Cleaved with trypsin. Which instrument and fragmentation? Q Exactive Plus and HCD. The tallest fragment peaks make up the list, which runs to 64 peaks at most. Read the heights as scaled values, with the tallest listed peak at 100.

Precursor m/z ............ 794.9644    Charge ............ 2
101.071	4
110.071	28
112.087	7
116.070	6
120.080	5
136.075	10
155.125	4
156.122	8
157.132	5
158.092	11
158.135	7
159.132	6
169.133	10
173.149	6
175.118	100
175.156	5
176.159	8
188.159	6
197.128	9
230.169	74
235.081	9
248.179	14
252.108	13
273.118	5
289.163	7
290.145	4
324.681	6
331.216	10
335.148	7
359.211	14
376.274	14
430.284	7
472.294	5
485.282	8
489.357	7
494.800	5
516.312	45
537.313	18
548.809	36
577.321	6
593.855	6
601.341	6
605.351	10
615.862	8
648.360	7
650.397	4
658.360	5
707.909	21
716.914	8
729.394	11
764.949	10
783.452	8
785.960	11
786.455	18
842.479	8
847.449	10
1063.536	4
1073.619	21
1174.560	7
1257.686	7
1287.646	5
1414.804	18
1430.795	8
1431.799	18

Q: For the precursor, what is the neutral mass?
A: Take the m/z, subtract 1.00728, multiply what remains by 2, and you get 1587.914 Da.

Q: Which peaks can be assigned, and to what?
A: {"112.09": "imm. R-NH3", "158.09": "y1-NH3", "175.12": "y1", "230.17": "tag ion", "273.12": "y2-NH3", "290.15": "y2", "331.22": "a1", "359.21": "b1", "472.29": "b2", "494.80": "y6^2", "516.31": "y4", "537.31": "b5^2", "593.86": "b6^2", "601.34": "b3", "615.86": "y8^2", "650.40": "b7^2", "707.91": "b8^2", "785.96": "precursor-H2O^2", "786.46": "precursor-NH3^2", "1073.62": "b5", "1414.80": "b8"}

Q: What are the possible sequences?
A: (tmt)-ELEK(tmt)DLIDR, probability 0.99

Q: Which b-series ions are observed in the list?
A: b1, b2, b3, b5, b6, b7 and b8.

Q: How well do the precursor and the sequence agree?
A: The calculated m/z equals 794.9692; accordingly, the error equals -6.0 ppm.